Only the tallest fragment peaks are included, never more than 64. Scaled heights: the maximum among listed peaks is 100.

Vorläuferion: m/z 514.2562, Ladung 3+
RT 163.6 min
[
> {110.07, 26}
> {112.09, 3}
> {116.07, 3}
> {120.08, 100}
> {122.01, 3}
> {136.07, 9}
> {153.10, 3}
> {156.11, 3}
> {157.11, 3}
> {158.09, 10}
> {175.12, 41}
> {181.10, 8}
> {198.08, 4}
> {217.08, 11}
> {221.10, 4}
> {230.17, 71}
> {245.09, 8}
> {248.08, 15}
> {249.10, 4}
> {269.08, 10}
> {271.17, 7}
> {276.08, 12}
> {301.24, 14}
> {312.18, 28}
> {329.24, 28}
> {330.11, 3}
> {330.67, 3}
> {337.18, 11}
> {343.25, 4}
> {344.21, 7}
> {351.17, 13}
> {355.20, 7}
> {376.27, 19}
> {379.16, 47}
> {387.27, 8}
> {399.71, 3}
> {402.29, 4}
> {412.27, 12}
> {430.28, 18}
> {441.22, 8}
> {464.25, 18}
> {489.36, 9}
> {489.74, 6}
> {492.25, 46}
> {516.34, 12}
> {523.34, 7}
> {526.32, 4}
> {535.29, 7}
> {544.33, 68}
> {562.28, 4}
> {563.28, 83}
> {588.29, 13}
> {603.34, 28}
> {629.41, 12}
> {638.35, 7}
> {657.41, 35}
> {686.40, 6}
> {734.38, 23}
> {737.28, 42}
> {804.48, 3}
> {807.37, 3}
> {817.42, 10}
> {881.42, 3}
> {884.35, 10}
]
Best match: [TMT6plex]-C[Methylthio]LAPM[Oxidation]MSEVIR
Confidence: 95%
Alternative assignments: none close
Mods: a TMT 6/10/11-plex tag on the N-terminus, methylthio (MMTS) blocking on C1 and oxidation on M5
Monoisotopic mass: 1539.7484 Da
Bond coverage: 8 of 10
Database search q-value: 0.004
Source protein: Trifunctional enzyme subunit alpha, mitochondrial (Hadha, Q64428)
Observed mass: 1539.747 Da
Residues the ladder does not order: S7-E8, V9-I10
Peak labels:
[
> {110.07, 26} unknown
> {112.09, 3} imm R-NH3
> {116.07, 3} unknown
> {120.08, 100} unknown
> {122.01, 3} unknown
> {136.07, 9} unknown
> {153.10, 3} unknown
> {156.11, 3} unknown
> {157.11, 3} y1-H2O
> {158.09, 10} y1-NH3
> {175.12, 41} y1
> {181.10, 8} unknown
> {198.08, 4} unknown
> {217.08, 11} unknown
> {221.10, 4} unknown
> {230.17, 71} whole tag
> {245.09, 8} unknown
> {248.08, 15} unknown
> {249.10, 4} unknown
> {269.08, 10} unknown
> {271.17, 7} y2-NH3
> {276.08, 12} unknown
> {301.24, 14} unknown
> {312.18, 28} unknown
> {329.24, 28} unknown
> {330.11, 3} unknown
> {330.67, 3} unknown
> {337.18, 11} unknown
> {343.25, 4} unknown
> {344.21, 7} unknown
> {351.17, 13} a1
> {355.20, 7} unknown
> {376.27, 19} unknown
> {379.16, 47} b1
> {387.27, 8} y3
> {399.71, 3} unknown
> {402.29, 4} unknown
> {412.27, 12} unknown
> {430.28, 18} unknown
> {441.22, 8} y7^2
> {464.25, 18} a2
> {489.36, 9} unknown
> {489.74, 6} y8^2
> {492.25, 46} b2
> {516.34, 12} unknown
> {523.34, 7} unknown
> {526.32, 4} unknown
> {535.29, 7} a3
> {544.33, 68} unknown
> {562.28, 4} unknown
> {563.28, 83} b3
> {588.29, 13} unknown
> {603.34, 28} y5
> {629.41, 12} unknown
> {638.35, 7} unknown
> {657.41, 35} unknown
> {686.40, 6} unknown
> {734.38, 23} y6
> {737.28, 42} unknown
> {804.48, 3} unknown
> {807.37, 3} b5
> {817.42, 10} y7-CH4SO
> {881.42, 3} y7
> {884.35, 10} unknown
]
Probably co-isolated: [TMT6plex]-VTNLFC[Methylthio]FEHR, 3+, precursor 514.26. Ions: y2 312.18, b2 430.28, b3 544.33, y4 588.29, b4 657.41, y5 737.28, b5 804.48, y6 884.35

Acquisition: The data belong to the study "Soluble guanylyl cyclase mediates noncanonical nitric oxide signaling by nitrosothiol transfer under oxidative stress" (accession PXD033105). The study's record names Mus musculus and Rattus norvegicus. Digested with trypsin. Acquisition instrument: Q Exactive HF.